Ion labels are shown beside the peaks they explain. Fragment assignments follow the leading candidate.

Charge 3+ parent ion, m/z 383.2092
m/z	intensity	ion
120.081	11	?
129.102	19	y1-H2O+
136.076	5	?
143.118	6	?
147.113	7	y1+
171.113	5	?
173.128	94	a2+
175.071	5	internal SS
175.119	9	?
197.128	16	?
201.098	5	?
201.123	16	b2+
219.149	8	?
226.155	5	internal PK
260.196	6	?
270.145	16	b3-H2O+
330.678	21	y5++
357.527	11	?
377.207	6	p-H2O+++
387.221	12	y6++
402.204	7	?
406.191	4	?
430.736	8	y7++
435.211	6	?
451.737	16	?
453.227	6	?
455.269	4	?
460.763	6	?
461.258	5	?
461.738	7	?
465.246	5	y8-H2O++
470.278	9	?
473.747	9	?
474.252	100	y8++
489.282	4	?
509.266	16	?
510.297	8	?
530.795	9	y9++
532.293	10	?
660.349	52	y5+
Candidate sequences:
  SLSSLPKQC[Carbamidomethyl]K: firm, 99%
Molecular formula: C48H86N14O16S; Calculated monoisotopic mass: 1146.6067 Da; Precursor mass error: -0.8 ppm; Bonds covered: 6 of 9; Neutral mass: 1146.606 Da

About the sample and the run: The sample: run type: standard. Fragmentation was done with HCD. The sample consists of synthetic peptides.